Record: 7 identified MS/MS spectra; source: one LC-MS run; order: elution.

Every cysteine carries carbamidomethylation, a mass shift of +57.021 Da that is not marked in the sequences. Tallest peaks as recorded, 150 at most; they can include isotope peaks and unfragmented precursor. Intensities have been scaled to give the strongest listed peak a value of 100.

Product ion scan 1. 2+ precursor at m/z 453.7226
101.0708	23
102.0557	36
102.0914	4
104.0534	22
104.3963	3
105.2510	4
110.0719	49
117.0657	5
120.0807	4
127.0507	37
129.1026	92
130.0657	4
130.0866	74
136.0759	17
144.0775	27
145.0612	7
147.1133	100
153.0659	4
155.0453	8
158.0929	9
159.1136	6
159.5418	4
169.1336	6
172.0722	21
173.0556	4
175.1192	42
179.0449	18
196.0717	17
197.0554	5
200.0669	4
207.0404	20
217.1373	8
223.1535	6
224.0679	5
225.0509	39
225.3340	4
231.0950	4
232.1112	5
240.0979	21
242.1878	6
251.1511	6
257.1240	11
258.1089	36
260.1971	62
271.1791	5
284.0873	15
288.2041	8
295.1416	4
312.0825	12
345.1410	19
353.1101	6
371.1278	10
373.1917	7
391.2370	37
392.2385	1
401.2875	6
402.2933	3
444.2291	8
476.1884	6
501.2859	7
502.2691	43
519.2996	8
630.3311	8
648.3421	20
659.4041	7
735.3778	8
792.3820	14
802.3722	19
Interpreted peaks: y1+ (147.11); y2+ (260.20); y3+ (391.24); y4+ (519.30); y5+ (648.34); y6+ (735.38); y7+ (792.38); b2+ (172.07); y1-H2O+ (129.10); y1-NH3+ (130.09); y2-H2O+ (242.19); y4-H2O+ (501.29); y4-NH3+ (502.27); y5-H2O+ (630.33); b2-NH3+ (155.05); b4-NH3+ (371.13); a2+ (144.08); int SEQ (345.14); int QML (373.19); immonium Q (101.07); immonium E (102.06); immonium M (104.05); y3+ M+1 (392.24)
Top hit: NGSEQMLK
Reliability: 0.99
Precursor mass error: +3.3 ppm
Bonds covered: 7 of 7
From protein: Methyl-accepting transducer domain-containing protein (HMPREF9195_00031, A0AA87NP90)

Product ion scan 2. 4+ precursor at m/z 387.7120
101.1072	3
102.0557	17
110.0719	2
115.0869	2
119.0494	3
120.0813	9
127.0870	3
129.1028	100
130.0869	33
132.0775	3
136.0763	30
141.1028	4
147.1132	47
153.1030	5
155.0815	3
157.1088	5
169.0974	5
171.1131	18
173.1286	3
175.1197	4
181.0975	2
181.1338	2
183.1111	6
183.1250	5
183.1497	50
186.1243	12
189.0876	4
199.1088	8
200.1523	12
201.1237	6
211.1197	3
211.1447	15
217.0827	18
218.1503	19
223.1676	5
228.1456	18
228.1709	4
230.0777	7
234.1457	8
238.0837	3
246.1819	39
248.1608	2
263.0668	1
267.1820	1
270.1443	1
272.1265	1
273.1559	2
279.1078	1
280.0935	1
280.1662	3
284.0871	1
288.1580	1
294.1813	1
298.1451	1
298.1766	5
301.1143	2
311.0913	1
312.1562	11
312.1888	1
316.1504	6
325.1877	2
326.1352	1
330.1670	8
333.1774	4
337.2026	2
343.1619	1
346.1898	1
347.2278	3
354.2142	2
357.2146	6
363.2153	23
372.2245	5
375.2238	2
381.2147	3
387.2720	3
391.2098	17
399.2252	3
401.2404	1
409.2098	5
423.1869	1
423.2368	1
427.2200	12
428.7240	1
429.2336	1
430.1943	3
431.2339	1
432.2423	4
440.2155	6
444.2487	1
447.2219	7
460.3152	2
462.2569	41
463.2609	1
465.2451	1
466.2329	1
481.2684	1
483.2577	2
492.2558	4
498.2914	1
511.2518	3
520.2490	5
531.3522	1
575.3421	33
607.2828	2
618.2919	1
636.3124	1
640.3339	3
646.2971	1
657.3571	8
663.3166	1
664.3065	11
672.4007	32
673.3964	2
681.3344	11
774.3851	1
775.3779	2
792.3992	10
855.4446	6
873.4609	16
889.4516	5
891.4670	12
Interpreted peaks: y1+ (147.11); y2+ (218.15); y3+ (333.18); y4+ (447.22); y6+ (657.36); b2+ (228.15); b3+ (391.21); b4+ (520.25); b5+ (607.28); b6+ (664.31); b7+ (792.40); b8+ (891.47); y1-H2O+ (129.10); y1-NH3+ (130.09); y2-NH3+ (201.12); y3-NH3+ (316.15); y4-NH3+ (430.19); y6-NH3+ (640.33); b2-NH3+ (211.12); b6-H2O+ (646.30); b7-H2O+ (774.39); b7-NH3+ (775.38); b8-H2O+ (873.46); a2+ (200.15); a3+ (363.22); a4+ (492.26); a6+ (636.31); int SGK (273.16); int NDA (301.11); int PLN (325.19); int LND (343.16); int SGKV (372.22); int PLND (440.22); int PLNDA (511.25); immonium K (101.11); immonium E (102.06); immonium Y (136.08)
Top hit: RAYESGKVPLNDAK
Reliability: 0.99
Precursor mass error: +5.5 ppm
Bonds covered: 11 of 13
From protein: Probable sugar-binding periplasmic protein (HMPREF9195_00152, A0AA87NSF0)
Looks chimeric with: TPISEVK/2 at m/z 387.23, with b2+ (199.11); y2+ (246.18); y3+ (375.22); b4+ (399.23); y4+ (462.26); y5+ (575.34)

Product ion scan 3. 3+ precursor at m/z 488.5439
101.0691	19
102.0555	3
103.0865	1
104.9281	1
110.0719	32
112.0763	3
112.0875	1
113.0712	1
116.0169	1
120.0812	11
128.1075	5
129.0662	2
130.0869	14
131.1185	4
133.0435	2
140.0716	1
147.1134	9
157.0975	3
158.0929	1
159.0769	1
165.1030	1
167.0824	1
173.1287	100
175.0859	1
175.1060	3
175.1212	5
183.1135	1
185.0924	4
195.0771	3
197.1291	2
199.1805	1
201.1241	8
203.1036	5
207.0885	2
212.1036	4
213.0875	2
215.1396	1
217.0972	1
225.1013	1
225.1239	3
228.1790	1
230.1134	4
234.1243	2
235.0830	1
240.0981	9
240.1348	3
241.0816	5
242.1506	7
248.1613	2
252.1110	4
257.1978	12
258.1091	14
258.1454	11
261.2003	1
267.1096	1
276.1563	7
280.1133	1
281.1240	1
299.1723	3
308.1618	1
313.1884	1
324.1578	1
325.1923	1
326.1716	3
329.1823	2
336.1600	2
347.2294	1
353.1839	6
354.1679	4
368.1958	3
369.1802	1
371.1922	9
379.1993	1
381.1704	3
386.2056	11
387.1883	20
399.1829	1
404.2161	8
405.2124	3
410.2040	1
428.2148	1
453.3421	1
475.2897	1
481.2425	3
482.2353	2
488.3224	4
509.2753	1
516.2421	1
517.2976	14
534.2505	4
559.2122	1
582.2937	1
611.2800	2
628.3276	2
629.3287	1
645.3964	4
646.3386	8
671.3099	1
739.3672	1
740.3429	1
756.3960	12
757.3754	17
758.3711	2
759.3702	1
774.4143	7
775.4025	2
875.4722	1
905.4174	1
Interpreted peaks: y1+ (175.12); y3+ (405.21); y4+ (534.25); y5+ (671.31); y5++ (336.16); y7+ (905.42); b2+ (252.11); b3+ (399.18); b4+ (559.21); b4++ (280.11); y1-NH3+ (158.09); y4-H2O+ (516.24); y6-H2O+ (740.34); b2-NH3+ (235.08); b3-H2O+ (381.17); a3+ (371.19); immonium E (102.06); immonium H (110.07); immonium R-NH3 (112.09); immonium F (120.08); immonium C(cam) (133.04)
Top hit: HNFCFSHETER
Reliability: 0.90
Precursor mass error: +3.5 ppm
Bonds covered: 7 of 10
From protein: Aminopeptidase (HMPREF9195_01601, A0AA87NSB9)

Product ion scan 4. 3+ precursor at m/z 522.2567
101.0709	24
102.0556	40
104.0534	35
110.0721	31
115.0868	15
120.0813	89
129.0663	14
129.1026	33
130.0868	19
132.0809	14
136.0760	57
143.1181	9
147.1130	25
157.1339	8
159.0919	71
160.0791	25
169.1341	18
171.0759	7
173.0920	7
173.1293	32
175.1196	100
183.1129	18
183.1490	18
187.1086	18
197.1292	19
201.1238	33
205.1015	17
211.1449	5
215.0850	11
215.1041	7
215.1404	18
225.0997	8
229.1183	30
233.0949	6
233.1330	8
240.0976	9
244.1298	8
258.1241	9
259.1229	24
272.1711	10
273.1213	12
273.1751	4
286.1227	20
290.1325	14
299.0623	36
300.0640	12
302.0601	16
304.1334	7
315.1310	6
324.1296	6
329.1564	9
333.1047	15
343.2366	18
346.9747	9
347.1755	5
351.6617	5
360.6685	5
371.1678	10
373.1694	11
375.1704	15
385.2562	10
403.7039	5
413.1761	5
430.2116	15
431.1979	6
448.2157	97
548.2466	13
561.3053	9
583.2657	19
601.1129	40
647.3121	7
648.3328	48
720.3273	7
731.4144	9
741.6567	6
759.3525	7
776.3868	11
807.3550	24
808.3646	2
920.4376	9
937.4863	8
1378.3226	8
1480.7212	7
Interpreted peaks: y1+ (175.12); y4+ (448.22); y5+ (561.31); y6+ (648.33); y7+ (776.39); b2+ (233.09); b3+ (304.13); b4+ (375.17); y2-NH3+ (273.12); b2-H2O+ (215.09); b3-H2O+ (286.12); a2+ (205.10); a4+ (347.18); int TAA (244.13); int TAAW (430.21); immonium Q (101.07); immonium E (102.06); immonium M (104.05); immonium W (159.09)
Top hit: MTAAWVEQSIGTDR
Reliability: 0.99
Precursor mass error: +8.4 ppm
Bonds covered: 8 of 13
From protein: FAD-binding PCMH-type domain-containing protein (HMPREF9195_01991, A0AA87NL15)

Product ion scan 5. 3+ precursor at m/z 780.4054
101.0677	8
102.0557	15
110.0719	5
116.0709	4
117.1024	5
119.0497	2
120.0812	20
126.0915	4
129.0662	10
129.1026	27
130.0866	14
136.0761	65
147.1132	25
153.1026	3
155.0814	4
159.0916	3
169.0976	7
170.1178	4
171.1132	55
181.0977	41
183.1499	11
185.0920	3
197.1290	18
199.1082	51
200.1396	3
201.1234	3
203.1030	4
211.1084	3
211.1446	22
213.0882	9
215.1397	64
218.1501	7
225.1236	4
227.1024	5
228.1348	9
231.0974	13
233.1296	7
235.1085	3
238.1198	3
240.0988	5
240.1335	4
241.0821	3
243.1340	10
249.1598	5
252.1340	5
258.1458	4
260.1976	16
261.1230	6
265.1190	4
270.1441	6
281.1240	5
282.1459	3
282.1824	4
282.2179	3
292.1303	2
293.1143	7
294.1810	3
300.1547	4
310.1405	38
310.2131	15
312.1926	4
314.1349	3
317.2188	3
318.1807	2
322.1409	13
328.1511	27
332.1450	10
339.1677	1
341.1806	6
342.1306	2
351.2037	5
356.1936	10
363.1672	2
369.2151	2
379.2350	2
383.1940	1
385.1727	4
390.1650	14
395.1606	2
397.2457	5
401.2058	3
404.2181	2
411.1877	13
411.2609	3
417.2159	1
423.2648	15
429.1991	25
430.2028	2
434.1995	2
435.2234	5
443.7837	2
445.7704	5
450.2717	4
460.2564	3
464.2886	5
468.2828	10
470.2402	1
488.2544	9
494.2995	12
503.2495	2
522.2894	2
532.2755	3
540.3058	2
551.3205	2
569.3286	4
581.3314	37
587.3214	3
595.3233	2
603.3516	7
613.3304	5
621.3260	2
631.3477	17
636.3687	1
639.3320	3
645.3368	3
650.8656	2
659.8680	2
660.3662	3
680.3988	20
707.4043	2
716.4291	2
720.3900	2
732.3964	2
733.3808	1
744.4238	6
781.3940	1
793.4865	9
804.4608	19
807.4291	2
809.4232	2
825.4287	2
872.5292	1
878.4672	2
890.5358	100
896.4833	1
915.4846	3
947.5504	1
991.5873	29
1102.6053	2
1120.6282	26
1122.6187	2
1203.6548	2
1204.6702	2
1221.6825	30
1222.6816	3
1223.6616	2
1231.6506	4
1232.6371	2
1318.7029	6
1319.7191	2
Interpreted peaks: y1+ (147.11); y2+ (218.15); y3+ (317.22); y4+ (464.29); y6+ (636.37); y7+ (707.40); y8+ (804.46); b2+ (228.13); b3+ (356.19); b6+ (613.33); y1-H2O+ (129.10); y1-NH3+ (130.09); y2-NH3+ (201.12); b2-NH3+ (211.11); b3-NH3+ (339.17); b6-H2O+ (595.32); a2+ (200.14); immonium E (102.06); immonium F (120.08); immonium Y (136.08)
Top hit: VQQIGSPYEIYEQPATAFVAK
Reliability: 0.90
Precursor mass error: +4.2 ppm
Bonds covered: 10 of 20
From protein: Spermidine/putrescine import ATP-binding protein PotA (potA, A0AA87NQY8)

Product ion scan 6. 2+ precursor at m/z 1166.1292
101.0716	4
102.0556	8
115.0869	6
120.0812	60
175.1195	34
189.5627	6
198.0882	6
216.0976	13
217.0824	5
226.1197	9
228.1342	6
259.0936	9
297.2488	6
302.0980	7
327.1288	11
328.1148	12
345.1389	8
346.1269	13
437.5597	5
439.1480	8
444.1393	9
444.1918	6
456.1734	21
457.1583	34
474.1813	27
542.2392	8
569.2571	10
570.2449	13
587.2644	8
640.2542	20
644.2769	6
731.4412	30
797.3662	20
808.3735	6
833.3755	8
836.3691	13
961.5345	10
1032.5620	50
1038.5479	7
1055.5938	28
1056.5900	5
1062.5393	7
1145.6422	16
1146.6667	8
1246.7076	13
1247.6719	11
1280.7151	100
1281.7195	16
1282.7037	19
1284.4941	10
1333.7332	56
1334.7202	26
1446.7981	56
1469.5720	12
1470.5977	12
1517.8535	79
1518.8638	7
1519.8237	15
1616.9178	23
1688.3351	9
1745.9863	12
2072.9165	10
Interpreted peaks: y1+ (175.12); y7+ (731.44); y9+ (961.53); y10+ (1032.56); y11+ (1145.64); y12+ (1246.71); y13+ (1333.73); y14+ (1446.80); y15+ (1517.85); y16+ (1616.92); b2+ (216.10); b3+ (345.14); b4+ (474.18); b5+ (587.26); b2-H2O+ (198.09); b3-H2O+ (327.13); b3-NH3+ (328.11); b4-H2O+ (456.17); b4-NH3+ (457.16); b5-H2O+ (569.26); b5-NH3+ (570.24); b7-NH3+ (797.37); a1+ (101.07); int SE (217.08); int QV (228.13); int EE (259.09); int SEE (346.13); immonium E (102.06); y15+ M+1 (1518.86)
Top hit: QSEEIQVALSTLATEGLSTVVR
Reliability: 0.99
Precursor mass error: +4.7 ppm
Bonds covered: 14 of 21
From protein: HEAT repeat domain-containing protein (HMPREF9195_01524, A0AA87NPX7)

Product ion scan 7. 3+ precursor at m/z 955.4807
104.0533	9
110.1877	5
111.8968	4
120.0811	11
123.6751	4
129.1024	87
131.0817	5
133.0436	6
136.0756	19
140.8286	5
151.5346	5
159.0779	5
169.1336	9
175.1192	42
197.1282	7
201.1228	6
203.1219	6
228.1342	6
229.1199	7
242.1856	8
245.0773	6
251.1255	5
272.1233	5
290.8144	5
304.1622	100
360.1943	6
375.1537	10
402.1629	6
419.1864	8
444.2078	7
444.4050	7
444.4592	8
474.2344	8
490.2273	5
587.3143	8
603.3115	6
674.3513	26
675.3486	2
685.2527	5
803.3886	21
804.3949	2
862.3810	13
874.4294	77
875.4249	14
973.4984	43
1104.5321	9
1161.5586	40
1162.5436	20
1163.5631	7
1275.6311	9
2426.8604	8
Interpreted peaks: y1+ (175.12); y2+ (304.16); y3+ (419.19); y4+ (490.23); y5+ (603.31); y6+ (674.35); y7+ (803.39); y8+ (874.43); y9+ (973.50); y10+ (1104.53); y11+ (1161.56); b2+ (242.19); y3-NH3+ (402.16); int SA-CO (131.08); int SA (159.08); int PV-CO (169.13); int PV (197.13); int DL-CO (201.12); int NL (228.13); int DL (229.12); int DE (245.08); int AEA (272.12); int PVY (360.19); int TSAD (375.15); int PVYN (474.23); immonium M (104.05); immonium C(cam) (133.04); immonium Y (136.08); y6+ M+1 (675.35); y7+ M+1 (804.39); y8+ M+1 (875.42)
Top hit: IKPVYNLCDLTSADLGMVAEAIADER
Reliability: 0.90
Precursor mass error: +3.7 ppm
Bonds covered: 12 of 25
From protein: Galactokinase (galK, A0AA87NSD9)

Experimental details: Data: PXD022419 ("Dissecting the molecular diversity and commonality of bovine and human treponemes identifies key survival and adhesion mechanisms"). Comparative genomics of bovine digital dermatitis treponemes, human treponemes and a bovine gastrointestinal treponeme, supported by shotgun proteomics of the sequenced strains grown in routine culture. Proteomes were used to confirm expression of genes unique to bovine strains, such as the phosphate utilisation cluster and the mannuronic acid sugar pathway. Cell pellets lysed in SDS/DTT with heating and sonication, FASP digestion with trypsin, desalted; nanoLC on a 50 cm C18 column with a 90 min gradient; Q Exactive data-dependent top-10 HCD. Recorded for this sample: material: cell pellet. Digestion was done with trypsin. Which instrument? Q Exactive.